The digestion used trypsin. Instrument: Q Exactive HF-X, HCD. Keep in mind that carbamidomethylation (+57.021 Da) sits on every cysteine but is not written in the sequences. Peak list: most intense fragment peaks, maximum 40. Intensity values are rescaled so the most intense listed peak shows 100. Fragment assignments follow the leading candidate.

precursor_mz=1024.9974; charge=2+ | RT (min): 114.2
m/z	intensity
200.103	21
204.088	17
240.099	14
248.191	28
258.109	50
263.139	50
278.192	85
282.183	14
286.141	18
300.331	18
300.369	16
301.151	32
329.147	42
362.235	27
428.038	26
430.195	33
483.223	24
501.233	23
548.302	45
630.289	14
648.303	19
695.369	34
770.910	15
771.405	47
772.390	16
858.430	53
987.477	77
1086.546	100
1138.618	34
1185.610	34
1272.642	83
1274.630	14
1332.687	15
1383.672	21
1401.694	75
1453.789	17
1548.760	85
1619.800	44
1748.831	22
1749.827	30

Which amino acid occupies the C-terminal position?
K = lysine.

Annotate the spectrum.
200.103  int(AQ)
240.099  int(QE-H2O)
248.191  y2
258.109  int(QE)
301.151  b3
329.147  int(AQE)
362.235  y3
430.195  b4
483.223  b5-H2O
501.233  b5
548.302  y5
630.289  b6-H2O
648.303  b6
695.369  y6
858.430  y7
987.477  y8
1086.546  y9
1185.610  y10
1272.642  y11
1383.672  y12-H2O
1401.694  y12
1548.760  y13
1619.800  y14
1748.831  y15
1749.827  y15 isotope

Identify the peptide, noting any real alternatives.
TAQEAFESVVEYFGENPK[Label:2H(4)]
How sure: confident, 99%

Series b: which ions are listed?
b3, b4, b5 and b6.

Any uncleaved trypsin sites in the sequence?
There are none.